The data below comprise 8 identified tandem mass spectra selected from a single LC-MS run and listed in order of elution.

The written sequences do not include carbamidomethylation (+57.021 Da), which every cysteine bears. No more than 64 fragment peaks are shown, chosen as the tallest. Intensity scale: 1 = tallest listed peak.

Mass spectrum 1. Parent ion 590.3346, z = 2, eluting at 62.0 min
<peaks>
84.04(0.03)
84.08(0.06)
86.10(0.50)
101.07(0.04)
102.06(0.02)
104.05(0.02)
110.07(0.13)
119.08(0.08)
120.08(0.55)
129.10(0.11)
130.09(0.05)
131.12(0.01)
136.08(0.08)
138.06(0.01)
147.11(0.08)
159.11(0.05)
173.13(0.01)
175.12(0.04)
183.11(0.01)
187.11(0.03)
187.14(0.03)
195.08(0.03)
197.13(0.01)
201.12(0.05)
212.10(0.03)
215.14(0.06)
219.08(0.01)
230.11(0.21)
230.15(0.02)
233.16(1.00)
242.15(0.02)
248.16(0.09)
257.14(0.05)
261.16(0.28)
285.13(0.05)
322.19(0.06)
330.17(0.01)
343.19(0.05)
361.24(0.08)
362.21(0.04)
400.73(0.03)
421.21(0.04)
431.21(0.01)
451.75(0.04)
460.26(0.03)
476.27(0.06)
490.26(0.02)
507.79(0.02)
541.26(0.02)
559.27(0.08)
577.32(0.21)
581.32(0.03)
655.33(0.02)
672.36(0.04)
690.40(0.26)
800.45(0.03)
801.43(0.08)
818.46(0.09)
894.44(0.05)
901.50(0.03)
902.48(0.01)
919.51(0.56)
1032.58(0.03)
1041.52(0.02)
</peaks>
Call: FITQITDITK - 0.99
Identified fragments:
147.11,y1
248.16,y2
361.24,y3
476.27,y4
577.32,y5
690.40,y6
818.46,y7
919.51,y8
460.26,y8²⁺
261.16,b2
362.21,b3
490.26,b4
129.10,y1-H2O
130.09,y1-NH3
230.15,y2-H2O
800.45,y7-H2O
801.43,y7-NH3
400.73,y7-H2O²⁺
901.50,y8-H2O
902.48,y8-NH3
451.75,y8-NH3²⁺
507.79,y9-H2O²⁺
233.16,a2
581.32,precursor-H2O²⁺
187.14,internal IT-CO
197.13,internal IT-H2O
212.10,internal TQ-H2O
215.14,internal IT
230.11,internal TQ
242.15,internal QI
330.17,internal ITD
343.19,internal ITQ
431.21,internal TDIT
84.04,imm. Q-NH3
84.08,imm. K-NH3
86.10,imm. L/I
101.07,imm. Q
120.08,imm. F

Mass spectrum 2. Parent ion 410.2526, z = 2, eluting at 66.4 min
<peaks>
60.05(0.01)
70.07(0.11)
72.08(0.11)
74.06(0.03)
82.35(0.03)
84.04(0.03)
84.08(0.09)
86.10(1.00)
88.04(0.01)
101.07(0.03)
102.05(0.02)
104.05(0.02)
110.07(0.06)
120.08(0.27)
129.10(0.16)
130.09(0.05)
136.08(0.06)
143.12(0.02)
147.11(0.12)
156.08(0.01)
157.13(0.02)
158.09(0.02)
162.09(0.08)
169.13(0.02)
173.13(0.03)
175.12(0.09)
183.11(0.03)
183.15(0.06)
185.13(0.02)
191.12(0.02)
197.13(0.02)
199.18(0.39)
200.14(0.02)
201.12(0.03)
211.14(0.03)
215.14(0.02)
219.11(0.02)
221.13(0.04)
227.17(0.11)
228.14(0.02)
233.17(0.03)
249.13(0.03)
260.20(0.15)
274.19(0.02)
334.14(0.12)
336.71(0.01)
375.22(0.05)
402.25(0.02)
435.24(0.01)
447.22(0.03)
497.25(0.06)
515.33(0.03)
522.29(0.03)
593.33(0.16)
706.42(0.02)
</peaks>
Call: LLAFDLK - 0.99
Identified fragments:
147.11,y1
260.20,y2
375.22,y3
522.29,y4
593.33,y5
706.42,y6
227.17,b2
129.10,y1-H2O
130.09,y1-NH3
199.18,a2
157.13,internal LA-CO
185.13,internal LA
191.12,internal AF-CO
219.11,internal AF
334.14,internal AFD
447.22,internal LAFD
84.08,imm. K-NH3
86.10,imm. L/I
88.04,imm. D
120.08,imm. F

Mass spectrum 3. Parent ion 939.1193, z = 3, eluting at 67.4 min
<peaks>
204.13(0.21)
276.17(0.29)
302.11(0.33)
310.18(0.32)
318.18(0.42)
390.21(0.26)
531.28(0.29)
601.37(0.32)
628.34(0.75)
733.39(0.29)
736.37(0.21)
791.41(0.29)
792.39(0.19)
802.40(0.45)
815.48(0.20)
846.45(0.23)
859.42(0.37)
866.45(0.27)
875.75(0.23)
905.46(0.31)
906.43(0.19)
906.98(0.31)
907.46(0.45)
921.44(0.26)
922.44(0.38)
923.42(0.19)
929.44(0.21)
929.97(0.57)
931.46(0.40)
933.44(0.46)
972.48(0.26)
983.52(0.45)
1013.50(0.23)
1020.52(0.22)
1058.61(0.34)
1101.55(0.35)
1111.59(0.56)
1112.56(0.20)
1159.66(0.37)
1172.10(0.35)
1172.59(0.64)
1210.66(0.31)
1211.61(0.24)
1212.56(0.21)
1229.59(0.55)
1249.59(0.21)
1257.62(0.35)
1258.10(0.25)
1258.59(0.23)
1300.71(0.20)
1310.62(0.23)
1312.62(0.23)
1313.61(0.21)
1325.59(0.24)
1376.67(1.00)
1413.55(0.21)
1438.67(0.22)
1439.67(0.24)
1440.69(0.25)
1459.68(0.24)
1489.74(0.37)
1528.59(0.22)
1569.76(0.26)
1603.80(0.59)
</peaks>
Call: [Acetyl]-MQSNGTEHSENGVDKTGWTIGLINGK - 0.90
Identified fragments:
204.13,y2
318.18,y3
601.37,y6
1058.61,y10
1159.66,y11
1257.62,y24²⁺
302.11,b2
1413.55,b13
1528.59,b14
1249.59,b23²⁺
1312.62,y25-H2O²⁺
933.44,precursor-NH3³⁺
Probably co-isolated: FKNIFQEIYEKEYK/2 at m/z 939.99, with b2 276.17, y2 310.18, b3 390.21, y6 859.42, b7 907.46, y8 1101.55, y10 1376.67, y12 1603.80

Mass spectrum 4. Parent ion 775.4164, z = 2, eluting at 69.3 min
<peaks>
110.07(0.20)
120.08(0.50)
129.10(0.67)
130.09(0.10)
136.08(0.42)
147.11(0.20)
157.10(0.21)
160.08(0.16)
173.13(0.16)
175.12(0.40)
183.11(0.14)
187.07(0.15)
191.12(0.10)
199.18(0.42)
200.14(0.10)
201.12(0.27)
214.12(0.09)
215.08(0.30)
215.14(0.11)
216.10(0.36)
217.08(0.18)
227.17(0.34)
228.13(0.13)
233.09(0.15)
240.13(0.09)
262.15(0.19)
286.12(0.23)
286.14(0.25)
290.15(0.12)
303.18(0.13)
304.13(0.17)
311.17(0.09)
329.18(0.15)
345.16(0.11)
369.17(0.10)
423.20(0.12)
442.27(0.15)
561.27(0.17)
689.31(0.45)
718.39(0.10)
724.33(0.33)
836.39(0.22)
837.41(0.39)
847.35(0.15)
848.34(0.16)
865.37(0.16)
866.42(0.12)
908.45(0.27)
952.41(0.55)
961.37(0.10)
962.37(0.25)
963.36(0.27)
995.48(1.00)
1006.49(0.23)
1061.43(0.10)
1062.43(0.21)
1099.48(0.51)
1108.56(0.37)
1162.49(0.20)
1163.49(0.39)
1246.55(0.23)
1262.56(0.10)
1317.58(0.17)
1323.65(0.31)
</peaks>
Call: LLSQISALYEEQR - 0.99
Identified fragments:
175.12,y1
303.18,y2
561.27,y4
724.33,y5
837.41,y6
908.45,y7
995.48,y8
1108.56,y9
1323.65,y11
227.17,b2
442.27,b4
199.18,a2
311.17,internal LSQ-H2O
329.18,internal LSQ
136.08,imm. Y

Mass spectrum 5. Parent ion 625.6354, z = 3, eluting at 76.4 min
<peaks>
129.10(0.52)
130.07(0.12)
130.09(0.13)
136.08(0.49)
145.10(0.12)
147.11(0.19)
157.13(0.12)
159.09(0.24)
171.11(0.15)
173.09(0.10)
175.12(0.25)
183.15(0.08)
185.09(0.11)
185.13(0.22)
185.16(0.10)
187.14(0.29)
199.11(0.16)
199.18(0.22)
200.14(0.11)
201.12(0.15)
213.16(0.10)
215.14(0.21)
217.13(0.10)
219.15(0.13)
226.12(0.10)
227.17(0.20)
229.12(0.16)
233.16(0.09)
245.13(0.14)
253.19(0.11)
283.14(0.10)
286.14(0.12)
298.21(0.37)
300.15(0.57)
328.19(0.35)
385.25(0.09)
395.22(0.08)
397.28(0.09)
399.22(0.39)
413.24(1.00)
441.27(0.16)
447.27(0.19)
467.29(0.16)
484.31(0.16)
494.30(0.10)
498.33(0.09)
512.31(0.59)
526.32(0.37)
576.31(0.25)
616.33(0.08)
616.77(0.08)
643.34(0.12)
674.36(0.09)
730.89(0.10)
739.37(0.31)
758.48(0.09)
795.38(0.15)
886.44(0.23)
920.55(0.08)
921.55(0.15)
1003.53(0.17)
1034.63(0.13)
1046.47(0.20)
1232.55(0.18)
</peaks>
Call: TPSPFIWCFYESGKR - 0.99
Identified fragments:
175.12,y1
447.27,y4
576.31,y5
739.37,y6
886.44,y7
1046.47,y8
1232.55,y9
616.77,y9²⁺
795.38,y12²⁺
199.11,b2
286.14,b3
643.34,b6
171.11,a2
136.08,imm. Y
159.09,imm. W

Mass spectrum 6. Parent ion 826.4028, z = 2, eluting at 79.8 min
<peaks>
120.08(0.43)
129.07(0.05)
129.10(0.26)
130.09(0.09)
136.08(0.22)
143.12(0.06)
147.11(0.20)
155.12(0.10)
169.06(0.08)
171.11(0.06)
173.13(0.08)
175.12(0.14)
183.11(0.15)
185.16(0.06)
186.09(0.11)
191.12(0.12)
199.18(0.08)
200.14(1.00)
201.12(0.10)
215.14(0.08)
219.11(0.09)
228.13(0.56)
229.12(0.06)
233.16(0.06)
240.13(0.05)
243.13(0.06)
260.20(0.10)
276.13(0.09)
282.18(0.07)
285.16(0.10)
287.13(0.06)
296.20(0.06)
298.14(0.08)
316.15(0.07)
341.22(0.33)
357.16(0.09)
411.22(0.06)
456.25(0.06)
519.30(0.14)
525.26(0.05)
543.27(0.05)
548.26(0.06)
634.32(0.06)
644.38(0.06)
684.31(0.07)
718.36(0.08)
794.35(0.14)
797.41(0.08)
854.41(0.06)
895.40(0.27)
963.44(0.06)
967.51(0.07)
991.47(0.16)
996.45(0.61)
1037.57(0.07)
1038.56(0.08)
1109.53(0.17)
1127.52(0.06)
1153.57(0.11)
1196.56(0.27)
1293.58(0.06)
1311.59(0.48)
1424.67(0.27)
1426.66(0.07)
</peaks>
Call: NLLDSLTTCDCVIK - 0.99
Identified fragments:
147.11,y1
260.20,y2
519.30,y4
634.32,y5
794.35,y6
895.40,y7
996.45,y8
1109.53,y9
1196.56,y10
1311.59,y11
1424.67,y12
228.13,b2
341.22,b3
456.25,b4
543.27,b5
129.10,y1-H2O
130.09,y1-NH3
1293.58,y11-H2O
525.26,b5-H2O
200.14,a2
173.13,internal SL-CO
183.11,internal SL-H2O
201.12,internal SL
215.14,internal LT
229.12,internal LD
298.14,internal LDS-H2O
316.15,internal LDS

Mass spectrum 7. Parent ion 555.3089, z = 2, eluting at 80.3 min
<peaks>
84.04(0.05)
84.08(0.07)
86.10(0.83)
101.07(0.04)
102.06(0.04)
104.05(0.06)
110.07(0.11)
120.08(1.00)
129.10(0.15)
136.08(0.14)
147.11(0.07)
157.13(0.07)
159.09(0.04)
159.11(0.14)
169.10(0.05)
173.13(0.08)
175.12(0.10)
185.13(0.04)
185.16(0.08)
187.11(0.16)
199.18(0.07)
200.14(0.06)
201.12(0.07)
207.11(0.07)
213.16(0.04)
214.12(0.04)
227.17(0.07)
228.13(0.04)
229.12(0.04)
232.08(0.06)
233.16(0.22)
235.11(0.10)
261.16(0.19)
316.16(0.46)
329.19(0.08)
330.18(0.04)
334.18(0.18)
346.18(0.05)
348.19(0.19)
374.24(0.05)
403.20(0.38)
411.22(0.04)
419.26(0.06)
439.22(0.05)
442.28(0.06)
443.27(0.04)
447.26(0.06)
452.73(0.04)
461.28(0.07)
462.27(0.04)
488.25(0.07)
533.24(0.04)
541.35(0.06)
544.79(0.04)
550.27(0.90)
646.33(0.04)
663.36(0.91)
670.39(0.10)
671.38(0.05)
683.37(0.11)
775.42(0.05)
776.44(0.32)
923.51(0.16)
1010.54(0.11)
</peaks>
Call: VSFLLFGNGR - 0.99
Identified fragments:
175.12,y1
346.18,y3
403.20,y4
550.27,y5
663.36,y6
776.44,y7
923.51,y8
1010.54,y9
187.11,b2
334.18,b3
447.26,b4
533.24,y5-NH3
646.33,y6-NH3
169.10,b2-H2O
316.16,b3-H2O
159.11,a2
419.26,a4
199.18,internal LL-CO
207.11,internal SF-CO
227.17,internal LL
233.16,internal FL-CO
235.11,internal SF
261.16,internal FL
330.18,internal SFL-H2O
348.19,internal SFL
374.24,internal FLL
461.28,internal SFLL
86.10,imm. L/I
120.08,imm. F

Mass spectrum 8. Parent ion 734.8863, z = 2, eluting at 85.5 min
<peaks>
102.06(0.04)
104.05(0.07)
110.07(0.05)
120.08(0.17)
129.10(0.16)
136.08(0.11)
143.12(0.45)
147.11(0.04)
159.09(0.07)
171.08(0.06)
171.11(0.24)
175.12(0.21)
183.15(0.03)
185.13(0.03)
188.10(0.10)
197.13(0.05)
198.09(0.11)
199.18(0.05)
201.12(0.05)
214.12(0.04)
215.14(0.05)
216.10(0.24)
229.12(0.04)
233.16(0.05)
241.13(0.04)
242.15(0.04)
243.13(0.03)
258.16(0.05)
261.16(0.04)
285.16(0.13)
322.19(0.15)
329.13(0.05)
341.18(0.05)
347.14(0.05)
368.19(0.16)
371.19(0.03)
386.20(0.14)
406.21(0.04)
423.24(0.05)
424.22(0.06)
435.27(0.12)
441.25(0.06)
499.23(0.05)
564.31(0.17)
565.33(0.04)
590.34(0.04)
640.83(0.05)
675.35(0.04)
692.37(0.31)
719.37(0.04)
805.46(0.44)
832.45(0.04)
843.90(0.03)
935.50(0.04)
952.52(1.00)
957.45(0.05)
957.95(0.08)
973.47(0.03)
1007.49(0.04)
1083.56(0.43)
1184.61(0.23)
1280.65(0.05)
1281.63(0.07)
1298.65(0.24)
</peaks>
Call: AVNTMFLQELFR - 0.99
Identified fragments:
175.12,y1
322.19,y2
435.27,y3
564.31,y4
692.37,y5
805.46,y6
952.52,y7
1083.56,y8
1184.61,y9
1298.65,y10
171.11,b2
285.16,b3
386.20,b4
675.35,y5-NH3
935.50,y7-NH3
1280.65,y10-H2O
1281.63,y10-NH3
640.83,y10-H2O²⁺
368.19,b4-H2O
499.23,b5-H2O
143.12,a2
188.10,internal NT-CO
198.09,internal NT-H2O
214.12,internal VN
215.14,internal EL-CO
216.10,internal NT
233.16,internal FL-CO
242.15,internal LQ
243.13,internal EL
261.16,internal FL
329.13,internal NTM-H2O
347.14,internal NTM
371.19,internal LQE
102.06,imm. E
104.05,imm. M
120.08,imm. F

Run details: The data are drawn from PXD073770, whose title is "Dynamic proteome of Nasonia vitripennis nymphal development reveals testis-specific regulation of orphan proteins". Species sampled: Nasonia vitripennis. Peptides were produced with trypsin as the protease. Measured on Q Exactive HF.